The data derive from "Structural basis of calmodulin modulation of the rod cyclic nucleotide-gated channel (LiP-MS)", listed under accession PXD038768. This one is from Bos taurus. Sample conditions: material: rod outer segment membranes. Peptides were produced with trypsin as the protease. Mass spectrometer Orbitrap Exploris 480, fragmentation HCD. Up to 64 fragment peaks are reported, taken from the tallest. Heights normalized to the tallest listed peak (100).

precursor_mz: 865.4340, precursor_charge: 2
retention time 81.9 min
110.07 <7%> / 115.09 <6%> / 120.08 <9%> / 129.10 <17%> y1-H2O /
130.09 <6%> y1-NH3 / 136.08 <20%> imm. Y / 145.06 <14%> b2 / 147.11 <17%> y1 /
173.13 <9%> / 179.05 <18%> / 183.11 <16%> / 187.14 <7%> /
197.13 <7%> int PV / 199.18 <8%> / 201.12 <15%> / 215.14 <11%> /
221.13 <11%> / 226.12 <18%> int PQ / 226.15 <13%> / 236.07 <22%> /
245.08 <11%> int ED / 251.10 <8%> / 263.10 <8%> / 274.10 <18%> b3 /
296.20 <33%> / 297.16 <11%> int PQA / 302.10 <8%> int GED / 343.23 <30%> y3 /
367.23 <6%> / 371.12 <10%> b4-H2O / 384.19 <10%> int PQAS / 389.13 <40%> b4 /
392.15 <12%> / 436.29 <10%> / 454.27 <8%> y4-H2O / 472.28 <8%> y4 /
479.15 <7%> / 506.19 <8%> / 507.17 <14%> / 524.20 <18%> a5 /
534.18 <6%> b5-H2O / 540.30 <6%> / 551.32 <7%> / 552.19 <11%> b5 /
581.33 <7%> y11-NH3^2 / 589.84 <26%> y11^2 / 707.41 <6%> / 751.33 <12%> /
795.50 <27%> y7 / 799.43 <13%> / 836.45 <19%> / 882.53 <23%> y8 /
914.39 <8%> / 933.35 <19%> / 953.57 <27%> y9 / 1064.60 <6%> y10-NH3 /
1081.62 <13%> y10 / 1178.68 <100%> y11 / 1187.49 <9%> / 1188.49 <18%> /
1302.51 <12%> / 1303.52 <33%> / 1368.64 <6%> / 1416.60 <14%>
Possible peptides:
1. SGEDYPQASPLLEPVK (0.99)
Mods: none
Theoretical neutral mass: 1728.8570 Da
Explained intensity: 54%
Backbone bonds with an ion: 11 of 15
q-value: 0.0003
From protein: Neural cell adhesion molecule L1 (L1CAM, A0A3Q1MLS9)
Location: 945-960
Taxon: Bos taurus
Measured neutral mass: 1728.853 Da